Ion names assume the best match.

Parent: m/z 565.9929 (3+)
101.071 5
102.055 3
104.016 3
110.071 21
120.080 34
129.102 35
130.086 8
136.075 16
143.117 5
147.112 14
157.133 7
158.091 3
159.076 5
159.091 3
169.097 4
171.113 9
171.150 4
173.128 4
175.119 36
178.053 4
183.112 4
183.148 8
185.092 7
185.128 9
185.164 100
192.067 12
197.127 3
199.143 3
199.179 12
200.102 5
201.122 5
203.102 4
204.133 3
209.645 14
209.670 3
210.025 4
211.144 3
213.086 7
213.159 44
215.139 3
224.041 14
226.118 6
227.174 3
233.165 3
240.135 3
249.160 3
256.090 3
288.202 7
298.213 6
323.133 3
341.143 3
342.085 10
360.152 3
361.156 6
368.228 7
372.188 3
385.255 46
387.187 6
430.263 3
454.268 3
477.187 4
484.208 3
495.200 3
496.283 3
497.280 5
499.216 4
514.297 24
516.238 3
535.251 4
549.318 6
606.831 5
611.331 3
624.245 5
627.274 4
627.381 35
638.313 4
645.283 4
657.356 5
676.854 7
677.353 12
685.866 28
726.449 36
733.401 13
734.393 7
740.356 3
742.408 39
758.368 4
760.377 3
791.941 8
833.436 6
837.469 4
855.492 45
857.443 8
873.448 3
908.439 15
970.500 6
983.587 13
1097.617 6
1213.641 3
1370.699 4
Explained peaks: y1 +R = 175.12 | y2 +I = 288.20 | y3 +P = 385.26 | y4 +E = 514.30 | y5 +I = 627.38 | y6 +V = 726.45 | y7 +E = 855.49 | y8 +K = 983.59 | y9 2+ +N = 549.32 | y10 2+ +D = 606.83 | y11 2+ +T = 657.36 | y12 2+ +G = 685.87 | y13 2+ +I = 742.41 | y14 2+ +V = 791.94 | b2 +IV = 213.16 | y1-NH3 = 158.09 | y3-NH3 = 368.23 | y4-H2O = 496.28 | y12-H2O 2+ = 676.85 | y12-NH3 2+ = 677.35 | y13-H2O 2+ = 733.40 | a2 = 185.16 | int(IG-CO) = 143.12 | int(GT) = 159.08 | int(IG) = 171.11 | int(PI-CO) = 183.15 | int(PI) = 211.14 | int(NKE) = 372.19 | int(IGTD) = 387.19 | immonium E = 102.06
Candidates, best first:
1. IVIGTDNKEVIEPIR: very strong, 99%
Elemental formula: C75H130N20O24 | Monoisotopic mass: 1694.9567 Da | Share of listed intensity explained: 55% | Bond coverage: 14 of 14 | Observed mass: 1694.957 Da | Order not fixed by the main ion series: none

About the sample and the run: The enzyme used for digestion was trypsin. Run on Q Exactive HF.